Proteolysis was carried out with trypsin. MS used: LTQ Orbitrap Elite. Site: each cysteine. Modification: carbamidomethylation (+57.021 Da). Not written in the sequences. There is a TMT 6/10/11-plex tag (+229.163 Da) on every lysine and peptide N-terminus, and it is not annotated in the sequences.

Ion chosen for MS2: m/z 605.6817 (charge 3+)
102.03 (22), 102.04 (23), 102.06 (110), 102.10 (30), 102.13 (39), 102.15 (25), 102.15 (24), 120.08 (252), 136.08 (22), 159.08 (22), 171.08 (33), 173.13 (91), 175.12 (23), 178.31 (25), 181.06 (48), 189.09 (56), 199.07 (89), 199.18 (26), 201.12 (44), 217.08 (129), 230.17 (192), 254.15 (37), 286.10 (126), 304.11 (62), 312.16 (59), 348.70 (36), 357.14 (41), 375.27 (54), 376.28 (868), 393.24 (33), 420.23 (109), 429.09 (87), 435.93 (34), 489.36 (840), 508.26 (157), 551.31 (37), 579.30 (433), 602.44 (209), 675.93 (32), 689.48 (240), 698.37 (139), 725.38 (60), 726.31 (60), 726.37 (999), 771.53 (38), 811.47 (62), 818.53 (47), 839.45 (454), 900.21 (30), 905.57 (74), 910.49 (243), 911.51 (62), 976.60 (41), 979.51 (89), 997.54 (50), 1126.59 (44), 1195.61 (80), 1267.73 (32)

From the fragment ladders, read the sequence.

The precursor appears at m/z 605.6817 with charge 3+; its neutral mass is 1814.023 Da.

y series | from C-terminus | start H2O + H+ (19.018):
y1 376.28: +357.26 = K(+229.16)
y2 489.36: +113.08 = L/I
y3 602.44: +113.08 = L/I
y4 689.48: +87.04 = S
From the last y ion to the whole peptide (MH+): 1125.55 = a stretch that the mass alone does not identify

b ladder, read from the N-terminal end, beginning with a proton (1.007):
b1 393.24: +392.23 = Y with the terminal +229.16
b2 508.26: +115.02 = D
b3 579.30: +71.04 = A
b4 726.37: +147.07 = F
b5 839.45: +113.08 = L/I
b6 910.49: +71.04 = A

Between the cleavages of b 910.49 and y 689.48, by the precursor mass: 216.07 = a gap that could be D + T, or E + S

Sequence with mass gaps: YDAFLA<gap 216.07>SLLK. L = Leu or Ile.

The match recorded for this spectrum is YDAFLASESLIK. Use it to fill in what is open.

216.07 Da is SE, whose residues add up to 216.075.
Its calculated mass is 1814.023 Da, and the precursor gives 1814.023.

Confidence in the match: 0.99
Identified fragments:
immonium E	102.06
immonium F	120.08
immonium Y	136.08
internal AS	159.08
internal SL-CO	173.13
internal SE-CO	189.09
internal SE-H2O	199.07
internal SL	201.12
internal SE	217.08
whole tag	230.17
internal SES-H2O	286.10
internal SES	304.11
y_1	376.28
b_1	393.24
y_2	489.36
b_2	508.26
a_3	551.31
b_3	579.30
y_3	602.44
y_4	689.48
a_4	698.37
b_4	726.37
b_5	839.45
b_6	910.49
b_7-H2O	979.51